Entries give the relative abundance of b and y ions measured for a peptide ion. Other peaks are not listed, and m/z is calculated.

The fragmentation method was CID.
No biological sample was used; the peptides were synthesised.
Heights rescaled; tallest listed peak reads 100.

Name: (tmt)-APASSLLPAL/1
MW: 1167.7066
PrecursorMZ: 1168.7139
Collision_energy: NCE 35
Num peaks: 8
469.297 2 b3
556.329 3 b4
643.361 13 b5
756.445 49 b6
868.514 6 y9
869.529 100 b7
966.582 2 b8
1037.619 11 b9

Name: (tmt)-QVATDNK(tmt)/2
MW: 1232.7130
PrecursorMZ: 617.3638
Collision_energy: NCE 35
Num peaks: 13
358.229 42 b1
376.276 9 y1
389.219 1 y5(2+)
457.297 22 b2
490.319 100 y2
528.334 29 b3
605.346 15 y3
629.382 10 b4
706.393 22 y4
744.409 92 b5
777.430 35 y5
858.452 4 b6
876.499 43 y6

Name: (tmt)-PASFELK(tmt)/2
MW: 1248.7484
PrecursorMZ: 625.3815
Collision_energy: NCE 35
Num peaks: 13
327.223 1 b1
376.276 65 y1
398.260 42 b2
462.274 1 y6(2+)
485.292 57 b3
489.360 100 y2
618.402 32 y3
632.361 17 b4
761.403 90 b5
765.471 52 y4
852.503 71 y5
874.487 47 b6
923.540 22 y6

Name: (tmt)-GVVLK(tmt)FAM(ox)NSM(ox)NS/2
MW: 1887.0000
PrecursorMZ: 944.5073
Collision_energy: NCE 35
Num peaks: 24
386.260 30 b2
485.328 50 b3
551.873 20 b6(2+)
568.203 20 y5
587.392 40 b7(2+)
598.413 50 b4
645.805 10 y9(2+)
660.909 30 b8(2+)
715.239 50 y6
717.931 30 b9(2+)
751.881 30 y11(2+)
761.447 100 b10(2+)
786.276 20 y7
801.415 20 y12(2+)
834.965 50 b11(2+)
891.986 100 b12(2+)
955.670 70 b5
1102.739 40 b6
1173.776 50 b7
1290.602 20 y9
1320.811 10 b8
1403.686 10 y10
1434.854 10 b9
1668.922 10 b11

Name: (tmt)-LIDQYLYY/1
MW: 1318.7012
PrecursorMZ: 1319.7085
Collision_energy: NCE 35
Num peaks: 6
456.338 5 b2
571.365 48 b3
699.424 27 b4
862.487 60 b5
975.571 97 b6
1138.635 100 b7

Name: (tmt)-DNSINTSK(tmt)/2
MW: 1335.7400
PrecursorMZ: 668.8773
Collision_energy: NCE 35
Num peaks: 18
339.703 1 y4(2+)
345.197 16 b1
376.276 18 y1
396.245 1 y5(2+)
439.761 1 y6(2+)
459.240 8 b2
463.308 12 y2
496.782 4 y7(2+)
546.272 15 b3
564.355 12 y3
659.356 100 b4
678.398 20 y4
773.399 9 b5
791.482 19 y5
874.447 9 b6
878.514 12 y6
961.479 7 b7
992.557 23 y7

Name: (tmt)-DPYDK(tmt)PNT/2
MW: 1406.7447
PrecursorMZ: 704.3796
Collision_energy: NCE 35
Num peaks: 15
331.161 2 y3
344.713 3 y4(2+)
345.197 54 b1
442.250 1 b2
532.285 4 y7(2+)
539.303 39 b5(2+)
587.829 4 b6(2+)
605.313 4 b3
644.851 33 b7(2+)
688.419 100 y4
720.340 92 b4
803.446 4 y5
966.509 1 y6
1063.562 57 y7
1077.598 3 b5

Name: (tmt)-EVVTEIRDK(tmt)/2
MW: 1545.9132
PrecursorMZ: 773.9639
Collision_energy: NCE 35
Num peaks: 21
359.213 23 b1
376.276 71 y1
380.748 2 y4(2+)
458.281 27 b2
491.303 14 y2
495.793 2 y6(2+)
528.816 11 b7(2+)
557.350 21 b3
586.330 31 b8(2+)
594.861 34 y8(2+)
647.404 5 y3
658.397 19 b4
760.488 71 y4
787.440 44 b5
889.530 5 y5
900.524 8 b6
990.578 19 y6
1056.625 10 b7
1089.646 22 y7
1171.652 100 b8
1188.715 27 y8

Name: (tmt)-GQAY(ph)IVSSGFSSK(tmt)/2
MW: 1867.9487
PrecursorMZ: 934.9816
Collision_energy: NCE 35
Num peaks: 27
287.192 11 b1
376.276 43 y1
415.250 45 b2
463.308 32 y2
464.750 3 y7(2+)
486.287 46 b3
550.340 47 y3
570.827 6 y9(2+)
692.342 1 y10(2+)
697.408 29 y4
729.317 57 b4
754.430 63 y5
791.889 7 y12(2+)
841.462 78 y6
842.401 100 b5
928.494 38 y7
941.469 46 b6
1027.562 99 y8
1028.502 28 b7
1115.534 7 b8
1140.646 70 y9
1172.555 8 b9
1319.623 34 b10
1383.676 20 y10
1406.656 4 b11
1454.713 44 y11
1493.688 14 b12